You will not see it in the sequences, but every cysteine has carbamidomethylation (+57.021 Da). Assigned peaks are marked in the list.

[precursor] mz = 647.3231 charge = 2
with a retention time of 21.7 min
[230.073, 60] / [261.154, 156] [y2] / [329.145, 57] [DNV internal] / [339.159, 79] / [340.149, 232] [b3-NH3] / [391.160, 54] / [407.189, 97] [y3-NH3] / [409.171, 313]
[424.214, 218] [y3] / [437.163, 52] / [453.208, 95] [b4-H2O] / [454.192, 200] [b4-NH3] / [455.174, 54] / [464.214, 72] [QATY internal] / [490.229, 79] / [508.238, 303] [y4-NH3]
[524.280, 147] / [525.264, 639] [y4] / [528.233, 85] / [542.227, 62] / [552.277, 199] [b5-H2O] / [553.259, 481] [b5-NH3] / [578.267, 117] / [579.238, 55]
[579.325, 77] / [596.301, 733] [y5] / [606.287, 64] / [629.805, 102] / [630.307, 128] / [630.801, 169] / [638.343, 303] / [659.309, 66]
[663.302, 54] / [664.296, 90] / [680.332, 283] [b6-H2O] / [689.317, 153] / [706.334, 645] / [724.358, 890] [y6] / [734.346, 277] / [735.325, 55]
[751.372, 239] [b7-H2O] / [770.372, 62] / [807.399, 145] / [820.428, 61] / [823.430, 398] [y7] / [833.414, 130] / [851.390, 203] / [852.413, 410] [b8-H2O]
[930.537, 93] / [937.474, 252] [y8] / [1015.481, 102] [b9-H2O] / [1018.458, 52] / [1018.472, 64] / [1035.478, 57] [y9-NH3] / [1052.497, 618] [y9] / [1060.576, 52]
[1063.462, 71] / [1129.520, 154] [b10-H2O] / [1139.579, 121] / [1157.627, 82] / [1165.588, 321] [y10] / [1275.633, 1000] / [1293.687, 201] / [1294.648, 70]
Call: QLDNVQATYNK
Estimated confidence: 99%
Modifications: none
Formula: C55H88N16O20
Monoisotopic mass: 1292.6361 Da
Intensity explained: 56%
Bonds covered: 9 of 10
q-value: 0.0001
Measured neutral mass: 1292.632 Da
Order taken from the database: N10-K11

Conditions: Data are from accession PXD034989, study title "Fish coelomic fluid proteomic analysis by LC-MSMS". The peptides result from digestion with trypsin. The experiment used timsTOF Pro as its mass spectrometer.